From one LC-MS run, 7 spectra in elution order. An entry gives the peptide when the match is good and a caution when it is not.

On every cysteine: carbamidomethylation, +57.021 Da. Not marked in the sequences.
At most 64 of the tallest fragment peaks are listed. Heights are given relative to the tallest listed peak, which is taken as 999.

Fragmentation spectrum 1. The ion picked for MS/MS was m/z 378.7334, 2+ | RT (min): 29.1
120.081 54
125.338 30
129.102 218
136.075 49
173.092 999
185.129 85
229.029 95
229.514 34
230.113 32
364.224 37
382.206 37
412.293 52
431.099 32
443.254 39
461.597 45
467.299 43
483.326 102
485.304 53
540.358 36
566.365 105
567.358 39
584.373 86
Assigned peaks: {"173.092": "y2+", "185.129": "internal AL", "412.293": "b4+", "483.326": "b5+", "566.365": "b6-H2O+", "567.358": "b6-NH3+", "584.373": "b6+"}
Best hit: KALVATPG
Match confidence: fairly confident, 85%
Could also be: anything else, doubtful, 15%
Bond coverage: 3 of 7
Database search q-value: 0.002
Organism: Homo sapiens
Order not shown by the fragments: K1-V4, P7-G8

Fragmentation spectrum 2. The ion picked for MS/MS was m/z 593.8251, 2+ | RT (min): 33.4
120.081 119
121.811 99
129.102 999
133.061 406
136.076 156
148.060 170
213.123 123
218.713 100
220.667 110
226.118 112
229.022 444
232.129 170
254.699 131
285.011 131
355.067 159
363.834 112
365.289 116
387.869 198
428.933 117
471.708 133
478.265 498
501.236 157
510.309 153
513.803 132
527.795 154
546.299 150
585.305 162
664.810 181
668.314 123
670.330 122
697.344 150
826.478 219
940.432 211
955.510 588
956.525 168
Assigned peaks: {"133.061": "y1+", "232.129": "y2+", "478.265": "b8++", "527.795": "b9++", "585.305": "precursor-NH3++", "826.478": "b7+", "955.510": "b8+"}
Best hit: KLRAELDEVN
Match confidence: fairly confident, 85%
Could also be: anything else, doubtful, 15%
Bond coverage: 3 of 9
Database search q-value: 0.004
Organism: Homo sapiens
Order not shown by the fragments: K1-D7

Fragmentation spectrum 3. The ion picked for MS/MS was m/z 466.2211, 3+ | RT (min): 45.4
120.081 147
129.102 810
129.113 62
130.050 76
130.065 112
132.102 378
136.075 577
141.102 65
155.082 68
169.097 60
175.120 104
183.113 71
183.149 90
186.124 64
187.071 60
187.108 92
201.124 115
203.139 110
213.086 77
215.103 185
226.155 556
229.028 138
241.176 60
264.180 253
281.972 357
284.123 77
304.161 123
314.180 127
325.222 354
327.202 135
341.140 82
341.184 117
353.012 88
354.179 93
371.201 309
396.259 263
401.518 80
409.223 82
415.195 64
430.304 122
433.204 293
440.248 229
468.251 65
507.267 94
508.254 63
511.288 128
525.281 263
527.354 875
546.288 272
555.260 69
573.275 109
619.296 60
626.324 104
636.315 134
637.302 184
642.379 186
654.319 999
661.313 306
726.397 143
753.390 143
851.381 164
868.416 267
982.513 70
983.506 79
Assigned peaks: {"129.113": "imm R", "136.075": "imm Y", "175.120": "y1+", "304.161": "y2+", "415.195": "y3-H2O+", "433.204": "y3+", "546.288": "y4+", "555.260": "b5-H2O+", "573.275": "b5+", "661.313": "y5+", "851.381": "b7+"}
Best hit: KNGWSYDIEER
Match confidence: confident, 99%
Bond coverage: 6 of 10
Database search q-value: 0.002
Organism: Homo sapiens
Order not shown by the fragments: K1-S5
Further peaks fit a co-eluting peptide: KGQGPGEVDPKVAL [z=3] - y1+ 132.102, b2+ 186.124, y2+ 203.139, b3+ 314.180, b4+ 371.201, y4+ 430.304, b6+ 525.281, y5+ 527.354, y6+ 642.379, b7+ 654.319, b8+ 753.390, b9+ 868.416

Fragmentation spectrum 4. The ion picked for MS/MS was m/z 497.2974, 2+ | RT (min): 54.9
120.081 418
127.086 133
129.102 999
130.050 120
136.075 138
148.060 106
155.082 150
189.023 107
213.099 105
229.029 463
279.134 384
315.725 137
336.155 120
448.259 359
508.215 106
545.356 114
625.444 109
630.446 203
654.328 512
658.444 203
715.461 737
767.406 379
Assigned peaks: {"120.081": "imm F", "136.075": "imm Y", "279.134": "y2+", "336.155": "y3+", "545.356": "b4+", "630.446": "a5+", "658.444": "b5+", "715.461": "b6+"}
Best hit: KRLFLGPY
Match confidence: leaning, 80%
Could also be: anything else, doubtful, 20%

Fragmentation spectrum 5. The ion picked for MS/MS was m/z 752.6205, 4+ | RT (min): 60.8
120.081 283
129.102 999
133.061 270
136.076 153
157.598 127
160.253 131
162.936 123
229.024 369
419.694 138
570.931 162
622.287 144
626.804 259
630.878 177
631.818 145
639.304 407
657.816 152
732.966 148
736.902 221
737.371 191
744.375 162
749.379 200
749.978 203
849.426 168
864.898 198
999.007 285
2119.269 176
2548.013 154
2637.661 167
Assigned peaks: none
Best hit: no reliable match

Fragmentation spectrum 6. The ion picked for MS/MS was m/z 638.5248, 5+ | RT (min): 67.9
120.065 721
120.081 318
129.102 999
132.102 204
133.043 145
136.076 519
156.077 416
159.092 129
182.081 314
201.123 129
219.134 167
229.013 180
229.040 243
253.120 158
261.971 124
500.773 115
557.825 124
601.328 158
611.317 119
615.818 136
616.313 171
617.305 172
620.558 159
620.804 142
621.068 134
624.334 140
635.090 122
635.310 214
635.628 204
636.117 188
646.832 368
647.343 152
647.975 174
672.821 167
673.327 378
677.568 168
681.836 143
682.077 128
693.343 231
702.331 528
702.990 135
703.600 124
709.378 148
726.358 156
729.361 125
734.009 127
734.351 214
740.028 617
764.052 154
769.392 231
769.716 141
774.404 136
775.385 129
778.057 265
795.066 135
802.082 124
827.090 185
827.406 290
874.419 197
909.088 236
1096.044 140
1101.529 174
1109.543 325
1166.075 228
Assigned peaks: none
Best hit: no confident match

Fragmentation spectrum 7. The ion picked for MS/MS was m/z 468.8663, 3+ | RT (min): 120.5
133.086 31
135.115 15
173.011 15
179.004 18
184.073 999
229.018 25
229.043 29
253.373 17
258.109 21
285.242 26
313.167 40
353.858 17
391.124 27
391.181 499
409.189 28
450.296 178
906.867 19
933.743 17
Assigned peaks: none
Best hit: no peptide assigned

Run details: This one is from Homo sapiens. Peptides were generated by digestion with Lys-N. Data were collected with HCD fragmentation on Orbitrap Eclipse.